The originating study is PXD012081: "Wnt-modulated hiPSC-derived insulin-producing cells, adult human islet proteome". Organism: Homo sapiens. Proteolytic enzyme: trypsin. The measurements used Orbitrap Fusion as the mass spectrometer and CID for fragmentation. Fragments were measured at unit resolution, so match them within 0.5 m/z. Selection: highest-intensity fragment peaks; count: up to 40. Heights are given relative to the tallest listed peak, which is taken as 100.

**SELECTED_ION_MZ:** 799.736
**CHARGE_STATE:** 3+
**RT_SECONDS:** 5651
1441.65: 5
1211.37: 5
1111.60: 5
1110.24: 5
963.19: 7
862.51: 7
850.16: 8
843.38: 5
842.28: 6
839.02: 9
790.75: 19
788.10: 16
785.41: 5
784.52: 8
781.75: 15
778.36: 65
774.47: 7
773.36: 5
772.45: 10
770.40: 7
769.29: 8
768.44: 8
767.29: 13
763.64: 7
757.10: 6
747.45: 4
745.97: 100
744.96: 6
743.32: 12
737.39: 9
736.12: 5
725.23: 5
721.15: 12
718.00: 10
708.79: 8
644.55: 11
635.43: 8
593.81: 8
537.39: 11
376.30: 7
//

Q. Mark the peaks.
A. 376.30 -> y4+ | 721.15 -> y7+ | 850.16 -> y8+ | 963.19 -> y9+ | 1110.24 -> y10+ | 1211.37 -> y11+ | 784.52 -> b5+ | 537.39 -> b7++ | 593.81 -> b8++ | 644.55 -> b9++ | 718.00 -> b10++ | 774.47 -> b11++ | 839.02 -> b12++ | 767.29 -> b5-NH3+ | 635.43 -> b9-H2O++ | 708.79 -> b10-H2O++ | 768.44 -> b5-NH3+ isotope | 785.41 -> b5+ isotope

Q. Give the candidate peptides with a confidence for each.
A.
#1 [+229.1629]-RLTPSC[+57.0215]EITFIESEEGSGR | 99%

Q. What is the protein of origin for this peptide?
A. Hexokinase-4 (GCK, P35557), residues 429 to 447.

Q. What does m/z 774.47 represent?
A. You are looking at b11++ at m/z 774.47, which corresponds to the first 11 residues (RLTPSCEITFI), charge 2+.

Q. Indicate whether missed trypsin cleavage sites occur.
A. Missed sites: 1, after R1.